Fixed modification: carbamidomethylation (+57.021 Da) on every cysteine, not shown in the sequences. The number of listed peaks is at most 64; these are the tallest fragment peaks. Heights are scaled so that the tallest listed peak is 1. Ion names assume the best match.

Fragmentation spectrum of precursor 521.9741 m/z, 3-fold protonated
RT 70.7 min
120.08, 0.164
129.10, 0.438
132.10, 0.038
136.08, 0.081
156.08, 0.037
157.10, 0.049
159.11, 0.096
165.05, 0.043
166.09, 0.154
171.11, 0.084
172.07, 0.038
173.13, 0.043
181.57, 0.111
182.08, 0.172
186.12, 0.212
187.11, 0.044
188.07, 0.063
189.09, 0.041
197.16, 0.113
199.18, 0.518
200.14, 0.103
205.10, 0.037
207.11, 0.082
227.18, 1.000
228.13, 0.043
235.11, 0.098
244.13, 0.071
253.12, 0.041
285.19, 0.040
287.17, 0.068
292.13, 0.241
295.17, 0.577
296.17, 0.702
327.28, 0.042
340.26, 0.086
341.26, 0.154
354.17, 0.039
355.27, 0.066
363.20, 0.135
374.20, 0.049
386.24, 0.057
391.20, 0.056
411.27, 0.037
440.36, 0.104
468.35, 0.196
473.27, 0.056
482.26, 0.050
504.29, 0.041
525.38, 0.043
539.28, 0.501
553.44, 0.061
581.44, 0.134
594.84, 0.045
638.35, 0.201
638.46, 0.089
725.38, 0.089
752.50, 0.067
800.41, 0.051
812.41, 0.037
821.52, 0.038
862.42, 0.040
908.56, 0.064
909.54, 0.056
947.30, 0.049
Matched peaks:
166.09,y_1
253.12,y_2
354.17,y_3
482.26,y_4
539.28,y_5
638.35,y_6
725.38,y_7
812.41,y_8
355.27,b_3
468.35,b_4
581.44,b_5
638.46,b_6
752.50,b_7
235.11,y_2-H2O
821.52,b_8-H2O
411.27,b_8-H2O^2
908.56,b_9-H2O
909.54,b_9-NH3
327.28,a_3
440.36,a_4
553.44,a_5
244.13,internal-SVG
285.19,internal-VGK
287.17,internal-GKT
340.26,internal-LLI
374.20,internal-GKTS
386.24,internal-VGKT
120.08,imm F
Possible identities:
1. KLLIIGNSSVGKTSF (prob. 35%)
2. KLLLIGNSSVGKTSF (prob. 30%)
3. KILIIGNSSVGKTSF (prob. 30%)
The I/L forms fit the peaks equally well.
Neutral mass: 1562.900 Da

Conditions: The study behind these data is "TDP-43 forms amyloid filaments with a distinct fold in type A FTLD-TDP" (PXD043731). Sample source (organism): Homo sapiens. Enzyme used for proteolysis: chymotrypsin. Acquisition details: instrument Orbitrap Eclipse, fragmentation HCD.